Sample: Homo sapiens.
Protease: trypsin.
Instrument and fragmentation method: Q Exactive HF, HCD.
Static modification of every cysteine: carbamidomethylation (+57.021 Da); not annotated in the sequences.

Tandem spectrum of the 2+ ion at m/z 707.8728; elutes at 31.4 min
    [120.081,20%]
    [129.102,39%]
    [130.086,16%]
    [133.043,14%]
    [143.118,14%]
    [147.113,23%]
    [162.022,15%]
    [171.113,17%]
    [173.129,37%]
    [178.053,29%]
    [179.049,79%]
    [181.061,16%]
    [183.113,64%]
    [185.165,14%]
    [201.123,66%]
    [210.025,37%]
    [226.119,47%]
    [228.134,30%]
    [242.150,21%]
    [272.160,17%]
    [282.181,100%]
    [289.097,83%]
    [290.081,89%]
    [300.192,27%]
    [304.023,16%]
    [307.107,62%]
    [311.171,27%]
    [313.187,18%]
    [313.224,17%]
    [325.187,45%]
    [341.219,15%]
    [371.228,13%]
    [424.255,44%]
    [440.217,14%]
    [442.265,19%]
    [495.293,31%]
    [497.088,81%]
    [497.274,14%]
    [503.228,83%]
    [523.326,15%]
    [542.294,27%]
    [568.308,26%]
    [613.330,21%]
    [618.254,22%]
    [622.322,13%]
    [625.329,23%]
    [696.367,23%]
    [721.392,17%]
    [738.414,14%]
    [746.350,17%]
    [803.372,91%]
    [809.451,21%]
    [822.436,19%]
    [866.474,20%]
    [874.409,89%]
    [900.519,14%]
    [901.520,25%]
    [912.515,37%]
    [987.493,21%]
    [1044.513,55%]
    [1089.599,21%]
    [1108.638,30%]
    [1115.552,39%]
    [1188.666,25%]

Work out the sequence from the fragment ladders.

The precursor, m/z 707.8728 with charge state 2+, has neutral mass 1413.731 Da.

y series, read from the C-terminus, starting from water plus a proton (19.018):
y1 179.049: +160.031 = C(+57.02)
y2 307.107: +128.058 = Q
y4 503.228: +196.121 = a gap consistent with P + V
y5 618.254: +115.026 = D
y6 746.350: +128.096 = K
y7 803.372: +57.022 = G
y8 874.409: +71.037 = A
y9 987.493: +113.084 = L/I
y10 1044.513: +57.020 = G
y11 1115.552: +71.039 = A
The gap from the last y ion to the whole peptide (MH+) is 299.19, which corresponds to an unassigned stretch

Reading from the N-terminal end, the b series starts at a proton (1.007):
b2 201.123: +200.116 = a gap consistent with L/I + S, or T + V
b3 300.192: +99.069 = V
b4 371.228: +71.036 = A
b? 912.515: +541.287 = an unassigned stretch
b? 1108.638: +196.123 = a gap consistent with P + V
Remaining mass between the last b ion and MH+ - H2O: 288.09 = a gap consistent with C(+57.02) + Q

The steps fix <gap 200.116>VAGLAGKD<gap 196.123>QC, where a mass stands for residues that they leave open. L = Leu or Ile.

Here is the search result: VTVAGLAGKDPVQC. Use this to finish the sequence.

200.116 Da is VT, whose residues add up to 200.116.
196.123 Da is PV, whose residues add up to 196.121.
The whole peptide comes to 1413.729 Da, against 1413.731 measured.

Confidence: 99%
Fragment assignments: {"282.181": "b3-H2O", "803.372": "y7", "874.409": "y8", "290.081": "y2-NH3", "503.228": "y4", "289.097": "y2-H2O", "179.049": "y1", "201.123": "b2", "183.113": "b2-H2O", "307.107": "y2", "1044.513": "y10", "325.187": "internal-PVQ", "1115.552": "y11", "912.515": "b10", "173.129": "a2", "228.134": "internal-VQ", "1108.638": "b12", "300.192": "b3", "618.254": "y5", "242.150": "internal-AGL", "987.493": "y9", "313.187": "internal-AGLA", "272.160": "internal-TVA", "171.113": "internal-VA", "746.350": "y6", "341.219": "internal-VAGL", "523.326": "b6-H2O", "133.043": "imm(C(cam))", "440.217": "internal-DPVQ", "143.118": "internal-VA-CO", "371.228": "b4"}